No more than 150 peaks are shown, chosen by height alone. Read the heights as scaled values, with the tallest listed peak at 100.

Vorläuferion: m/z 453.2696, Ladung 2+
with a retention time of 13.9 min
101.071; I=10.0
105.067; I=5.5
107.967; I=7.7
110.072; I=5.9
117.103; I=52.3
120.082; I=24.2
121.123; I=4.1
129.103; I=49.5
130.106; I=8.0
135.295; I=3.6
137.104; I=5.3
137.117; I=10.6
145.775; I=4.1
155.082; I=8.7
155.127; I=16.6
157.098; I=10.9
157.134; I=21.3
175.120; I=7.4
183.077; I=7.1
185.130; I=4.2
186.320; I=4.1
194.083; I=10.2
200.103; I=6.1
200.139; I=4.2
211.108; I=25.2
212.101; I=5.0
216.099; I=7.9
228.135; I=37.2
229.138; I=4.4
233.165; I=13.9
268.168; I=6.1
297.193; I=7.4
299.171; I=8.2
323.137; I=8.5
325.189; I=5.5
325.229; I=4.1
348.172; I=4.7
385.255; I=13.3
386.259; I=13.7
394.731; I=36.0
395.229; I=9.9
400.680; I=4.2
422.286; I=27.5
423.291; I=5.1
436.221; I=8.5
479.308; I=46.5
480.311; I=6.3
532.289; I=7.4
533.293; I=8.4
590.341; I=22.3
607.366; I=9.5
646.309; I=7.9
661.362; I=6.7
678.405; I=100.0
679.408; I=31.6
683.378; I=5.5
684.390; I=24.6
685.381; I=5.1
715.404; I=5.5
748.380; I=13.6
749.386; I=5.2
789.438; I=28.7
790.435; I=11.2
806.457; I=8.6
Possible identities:
1. VQAQGPGLK[Label:13C(6)15N(2)]	99%
Elemental formula: C33[13C]6H68N10[15N]2O12; Calculated mass: 904.5222 Da; Precursor mass error: +2.7 ppm; Intensity explained: 50%; Cleavages seen: 7 of 8; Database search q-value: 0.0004; Source protein: Filamin-B (FLNB, O75369); Position in protein: 1331-1339; Species: Homo sapiens; Order taken from the database: G7-L8
Peak identities: y1 +K[Label:13C(6)15N(2)] (155.127) | y3 +GL (325.229) | y4 +P (422.286) | y5 +G (479.308) | y6 +Q (607.366) | y7 +A (678.405) | y8 +Q (806.457) | b2 +VQ (228.135) | b3 +A (299.171) | y1-18 (137.117) | y6-17 (590.341) | y8-17 (789.438) | b2-17 (211.108) | a2 (200.139) | int. GP (155.082) | int. QA (200.103) | int. GPG (212.101) | int. PGL (268.168) | int. GPGL (325.189) | imm. Q (101.071) | b2 M+1 (229.138) | y4 M+1 (423.291) | y5 M+1 (480.311) | y7 M+1 (679.408) | y8-17 M+1 (790.435)

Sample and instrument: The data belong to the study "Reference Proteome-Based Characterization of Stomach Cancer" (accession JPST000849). Organism: Homo sapiens. Recorded for this sample: strain: MKN-74; material: cells; health: stomach cancer; fraction: fraction 7. The digestion used trypsin. The mass spectrometer used was Q Exactive, with HCD as the fragmentation method.